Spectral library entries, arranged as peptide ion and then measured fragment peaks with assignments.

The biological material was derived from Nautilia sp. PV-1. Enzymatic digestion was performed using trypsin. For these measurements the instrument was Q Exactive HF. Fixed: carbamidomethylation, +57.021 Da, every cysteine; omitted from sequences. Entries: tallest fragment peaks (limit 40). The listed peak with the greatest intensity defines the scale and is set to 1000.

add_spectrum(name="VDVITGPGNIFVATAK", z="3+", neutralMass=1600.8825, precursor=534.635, mz=[110.071, 120.081, 129.102, 130.086, 136.075, 147.112, 155.081, 155.118, 159.091, 169.096, 175.119, 183.113, 185.164, 187.107, 187.144, 199.180, 200.139, 213.159, 215.102, 215.138, 218.149, 219.149, 228.134, 240.134, 249.159, 269.124, 269.779, 314.170, 319.197, 355.160, 390.233, 427.191, 431.723, 489.303, 509.288, 636.371, 741.427, 749.451, 891.473, 920.516], intensity=[90, 582, 300, 84, 424, 230, 174, 77, 64, 77, 72, 61, 162, 158, 88, 70, 290, 70, 375, 158, 99, 74, 56, 87, 93, 81, 61, 344, 178, 62, 367, 89, 57, 407, 193, 1000, 88, 159, 69, 79], label=["", "imm F", "y1-H2O", "y1-NH3", "", "y1", "GP internal", "", "", "", "", "", "VI-CO internal", "a2", "IT-CO internal", "", "y2-H2O", "VI internal", "b2", "IT internal", "y2", "", "NI internal", "", "", "PGN internal", "", "b3", "y3", "", "y4", "", "", "y5", "y10++", "y6", "", "y7", "", "y9"])
ID confidence: 0.99

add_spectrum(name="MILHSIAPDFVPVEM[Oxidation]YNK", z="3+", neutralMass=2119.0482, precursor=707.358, mz=[120.081, 129.102, 130.086, 136.076, 169.133, 187.108, 197.092, 197.128, 199.180, 213.087, 214.276, 214.290, 231.097, 244.129, 265.118, 326.171, 360.156, 416.712, 448.713, 495.276, 564.298, 571.252, 582.307, 667.393, 677.379, 693.299, 695.390, 700.298, 738.430, 748.417, 751.298, 766.428, 799.367, 832.418, 874.102, 896.417, 978.507, 1097.585, 1125.578, 1224.645], intensity=[678, 161, 52, 334, 290, 125, 62, 117, 56, 246, 295, 218, 72, 50, 72, 56, 68, 107, 448, 49, 49, 56, 62, 52, 149, 59, 180, 214, 59, 58, 58, 678, 110, 624, 51, 1000, 403, 54, 410, 59], label=["imm F", "y1-H2O", "y1-NH3", "imm Y", "VP-CO internal", "", "", "VP internal", "", "PD internal", "", "", "", "y2-NH3", "", "PVE internal", "PDF internal", "y7-CH4SO++", "y7++", "b4", "b5-H2O", "y4", "b5", "a6", "b6-H2O", "", "b6", "y5", "a7", "b7-H2O", "", "b7", "y6", "y7-CH4SO", "", "y7", "b9", "a10", "b10", "b11"])
ID confidence: 0.99